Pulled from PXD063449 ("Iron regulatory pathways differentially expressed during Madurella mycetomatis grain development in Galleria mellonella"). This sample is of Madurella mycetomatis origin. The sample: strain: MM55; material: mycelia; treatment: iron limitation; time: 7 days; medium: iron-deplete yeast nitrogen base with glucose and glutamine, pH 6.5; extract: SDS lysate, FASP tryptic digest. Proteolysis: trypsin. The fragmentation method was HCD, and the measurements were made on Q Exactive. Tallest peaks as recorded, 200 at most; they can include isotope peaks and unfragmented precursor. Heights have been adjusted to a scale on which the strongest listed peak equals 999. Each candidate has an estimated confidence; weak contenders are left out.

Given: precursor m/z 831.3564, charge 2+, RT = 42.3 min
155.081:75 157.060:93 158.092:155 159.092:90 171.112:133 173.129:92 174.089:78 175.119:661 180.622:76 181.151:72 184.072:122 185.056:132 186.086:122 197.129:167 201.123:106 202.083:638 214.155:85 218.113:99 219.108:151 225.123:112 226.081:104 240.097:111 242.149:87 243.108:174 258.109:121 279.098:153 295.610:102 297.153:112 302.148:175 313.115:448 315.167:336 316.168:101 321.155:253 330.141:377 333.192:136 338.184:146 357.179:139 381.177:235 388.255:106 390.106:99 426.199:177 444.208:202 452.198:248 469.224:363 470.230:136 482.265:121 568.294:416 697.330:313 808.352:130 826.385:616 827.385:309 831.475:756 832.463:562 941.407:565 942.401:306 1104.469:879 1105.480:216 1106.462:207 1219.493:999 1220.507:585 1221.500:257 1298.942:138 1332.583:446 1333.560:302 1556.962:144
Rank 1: SNQLDYDEEVMYR (99%)
PTMs: none | Elemental formula: C70H104N18O27S | Calculated mass: 1660.7039 Da | Precursor mass error: -3.4 ppm | Explained intensity: 64% | Backbone bonds with an ion: 11 of 12 | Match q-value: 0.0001 | Source protein: Choline-sulfatase (MMYC01_200246, A0A175WI42) | Position in protein: 455-467 | Neutral mass: 1660.698 Da | Stretches of unproven order: S1-N2
Fragment annotation:
  175.119 y1
  338.184 y2
  469.224 y3
  568.294 y4
  697.330 y5
  826.385 y6
  941.407 y7
  1104.469 y8
  1219.493 y9
  1332.583 y10
  202.083 b2
  330.141 b3
  158.092 y1-NH3
  321.155 y2-NH3
  452.198 y3-NH3
  184.072 b2-H2O
  185.056 b2-NH3
  313.115 b3-NH3
  426.199 b4-NH3
  174.089 a2
  302.148 a3
  214.155 int QL-CO
  242.149 int QL
  243.108 int NQ
  279.098 int DY
  357.179 int QLD
  470.230 y3 iso1
  827.385 y6 iso1
  1105.480 y8 iso1
  1220.507 y9 iso1
  1221.500 y9 iso2